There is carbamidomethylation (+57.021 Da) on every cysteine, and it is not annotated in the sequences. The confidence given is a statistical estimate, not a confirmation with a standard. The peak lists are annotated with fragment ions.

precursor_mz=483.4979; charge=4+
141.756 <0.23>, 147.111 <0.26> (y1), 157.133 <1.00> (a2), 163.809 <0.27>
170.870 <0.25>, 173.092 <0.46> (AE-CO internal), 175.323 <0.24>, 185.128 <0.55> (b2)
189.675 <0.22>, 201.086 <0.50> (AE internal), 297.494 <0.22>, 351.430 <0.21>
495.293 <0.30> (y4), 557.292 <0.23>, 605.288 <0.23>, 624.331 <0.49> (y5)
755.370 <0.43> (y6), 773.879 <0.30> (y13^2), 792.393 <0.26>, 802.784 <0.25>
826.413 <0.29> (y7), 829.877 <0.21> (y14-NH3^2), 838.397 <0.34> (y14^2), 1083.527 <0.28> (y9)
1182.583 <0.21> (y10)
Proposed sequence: LAAELNHVQEAMEGYKK
How sure: 99%
Modifications: none
Elemental formula: C84H135N23O27S
Precursor mass error: +0.3 ppm
Intensity explained: 68%
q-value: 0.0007
From protein: Keratin, type II cuticular Hb5 (Krt85, Q9Z2T6)
Observed mass: 1929.962 Da
Residues the ladder does not order: L1-A2, L5-H7, Q9-E10, G14-K16

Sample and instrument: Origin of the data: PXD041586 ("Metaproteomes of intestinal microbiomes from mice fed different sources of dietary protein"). The sample: strain: C57BL/6J; material: feces; treatment: 20% casein protein diet. Enzymatic digestion was performed using trypsin. MS instrument: Q Exactive HF | fragmentation: HCD.